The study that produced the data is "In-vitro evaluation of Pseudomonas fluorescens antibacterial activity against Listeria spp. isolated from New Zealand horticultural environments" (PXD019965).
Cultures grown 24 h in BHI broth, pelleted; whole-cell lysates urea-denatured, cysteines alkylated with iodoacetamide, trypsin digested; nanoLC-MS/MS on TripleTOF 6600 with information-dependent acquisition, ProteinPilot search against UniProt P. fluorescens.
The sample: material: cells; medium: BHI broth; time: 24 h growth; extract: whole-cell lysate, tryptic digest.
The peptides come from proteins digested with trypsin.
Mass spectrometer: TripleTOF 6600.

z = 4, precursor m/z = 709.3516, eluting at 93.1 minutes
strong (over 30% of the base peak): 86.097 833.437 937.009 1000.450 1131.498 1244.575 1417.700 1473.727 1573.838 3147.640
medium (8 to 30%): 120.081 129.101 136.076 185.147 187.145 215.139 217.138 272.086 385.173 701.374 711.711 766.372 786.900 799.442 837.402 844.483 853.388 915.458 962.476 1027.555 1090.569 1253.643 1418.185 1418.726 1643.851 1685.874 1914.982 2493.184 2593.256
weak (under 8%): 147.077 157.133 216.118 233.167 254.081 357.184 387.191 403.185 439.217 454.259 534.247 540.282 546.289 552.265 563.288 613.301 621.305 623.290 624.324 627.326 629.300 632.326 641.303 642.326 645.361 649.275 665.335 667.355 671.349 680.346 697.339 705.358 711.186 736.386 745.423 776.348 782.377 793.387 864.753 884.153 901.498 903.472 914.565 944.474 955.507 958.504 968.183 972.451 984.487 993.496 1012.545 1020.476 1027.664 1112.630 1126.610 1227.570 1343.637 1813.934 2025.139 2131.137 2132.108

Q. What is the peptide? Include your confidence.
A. ELVDYHNFMLVGYYKEPAIEFEK (confidence 0.99)

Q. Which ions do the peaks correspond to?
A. 1473.73 y12; 1000.45 b8-H2O; 1131.50 b9-H2O; 833.44 y7; 86.10 L/I immonium; 1244.58 b10-H2O; 1685.87 y14; 215.14 a2; 962.48 y8; 786.90 y13++; 853.39 b7-H2O; 1090.57 y9; 120.08 F immonium; 2493.18 y20; 129.10 y1-H2O; 136.08 Y immonium; 1253.64 y10; 627.33 y10++; 864.75 y21+++; 1343.64 b11-H2O; 793.39 y19+++; 439.22 b4-H2O; 552.27 y4; 623.29 b10-NH3++; 782.38 b13-H2O++; 736.39 y6; 534.25 y4-H2O; 944.47 y8-H2O

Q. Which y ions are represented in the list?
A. y4, y6, y7, y8, y9, y10, y12, y13, y14, y19, y20 and y21.